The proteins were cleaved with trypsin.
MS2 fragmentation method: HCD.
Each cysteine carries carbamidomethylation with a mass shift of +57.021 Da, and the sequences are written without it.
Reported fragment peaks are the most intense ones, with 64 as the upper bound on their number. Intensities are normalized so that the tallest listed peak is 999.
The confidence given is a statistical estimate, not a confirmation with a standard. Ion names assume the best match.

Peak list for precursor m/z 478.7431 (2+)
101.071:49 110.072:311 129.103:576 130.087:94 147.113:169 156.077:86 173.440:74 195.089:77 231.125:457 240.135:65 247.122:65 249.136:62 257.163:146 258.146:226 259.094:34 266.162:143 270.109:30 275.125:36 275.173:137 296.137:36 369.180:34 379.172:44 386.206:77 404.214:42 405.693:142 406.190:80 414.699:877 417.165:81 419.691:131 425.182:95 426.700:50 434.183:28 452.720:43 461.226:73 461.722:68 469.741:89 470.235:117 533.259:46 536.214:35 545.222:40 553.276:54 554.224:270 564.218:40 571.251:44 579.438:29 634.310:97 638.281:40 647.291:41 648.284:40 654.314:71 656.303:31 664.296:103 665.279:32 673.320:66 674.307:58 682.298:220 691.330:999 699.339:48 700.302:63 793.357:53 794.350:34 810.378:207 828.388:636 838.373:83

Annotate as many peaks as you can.
147.113 [y1+ +K] | 275.173 [y2+ +Q] | 404.214 [y3+ +E] | 533.259 [y4+ +E] | 634.310 [y5+ +T] | 691.330 [y6+ +G] | 828.388 [y7+ +H] | 414.699 [y7++] | 266.162 [b2+ +KH] | 553.276 [b5+ +GTE] | 810.378 [b7+ +EQ] | 405.693 [b7++] | 129.103 [y1-H2O+] | 130.087 [y1-NH3+] | 257.163 [y2-H2O+] | 258.146 [y2-NH3+] | 386.206 [y3-H2O+] | 673.320 [y6-H2O+] | 674.307 [y6-NH3+] | 249.136 [b2-NH3+] | 793.357 [b7-NH3+] | 469.741 [precursor-H2O++] | 470.235 [precursor-NH3++] | 195.089 [int. HG] | 259.094 [int. EE] | 296.137 [int. HGT] | 417.165 [int. GTEE] | 425.182 [int. HGTE] | 101.071 [Q immonium] | 110.072 [H immonium]

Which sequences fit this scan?
* KHGTEEQK (99%)

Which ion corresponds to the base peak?
Peak m/z 691.330 -> y6+: the last 6 residues (GTEEQK), charge 1+.